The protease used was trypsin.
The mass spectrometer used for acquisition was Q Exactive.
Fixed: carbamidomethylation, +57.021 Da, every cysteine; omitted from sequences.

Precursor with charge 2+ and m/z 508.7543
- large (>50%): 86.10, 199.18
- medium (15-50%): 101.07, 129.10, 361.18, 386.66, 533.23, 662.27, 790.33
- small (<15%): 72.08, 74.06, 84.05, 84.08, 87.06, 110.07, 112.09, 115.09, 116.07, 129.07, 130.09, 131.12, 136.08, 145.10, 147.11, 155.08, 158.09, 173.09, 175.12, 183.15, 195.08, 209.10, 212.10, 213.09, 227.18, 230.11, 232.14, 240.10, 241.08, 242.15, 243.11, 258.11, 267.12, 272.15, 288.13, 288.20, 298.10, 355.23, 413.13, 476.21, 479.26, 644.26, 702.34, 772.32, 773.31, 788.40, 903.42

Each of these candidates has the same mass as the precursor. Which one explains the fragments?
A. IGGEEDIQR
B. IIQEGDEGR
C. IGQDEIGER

B, which is IIQEGDEGR. How many b and y ions match? 2 for A, 11 for B and 3 for C.

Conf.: 0.99
Identified fragments:
| m/z | ion |
|---|---|
| 84.05 | Imm-E-H2O |
| 86.10 | Imm-L/I |
| 101.07 | Imm-Q |
| 112.09 | Imm-R-NH3 |
| 158.09 | y1-NH3 |
| 175.12 | y1 |
| 199.18 | a2 |
| 227.18 | b2 |
| 230.11 | QE-CO internal |
| 232.14 | y2 |
| 240.10 | QE-H2O internal |
| 242.15 | IQ internal |
| 258.11 | QE internal |
| 267.12 | y5^2+ |
| 355.23 | b3 |
| 361.18 | y3 |
| 386.66 | y7-H2O^2+ |
| 476.21 | y4 |
| 533.23 | y5 |
| 644.26 | y6-H2O |
| 662.27 | y6 |
| 772.32 | y7-H2O |
| 773.31 | y7-NH3 |
| 790.33 | y7 |
| 903.42 | y8 |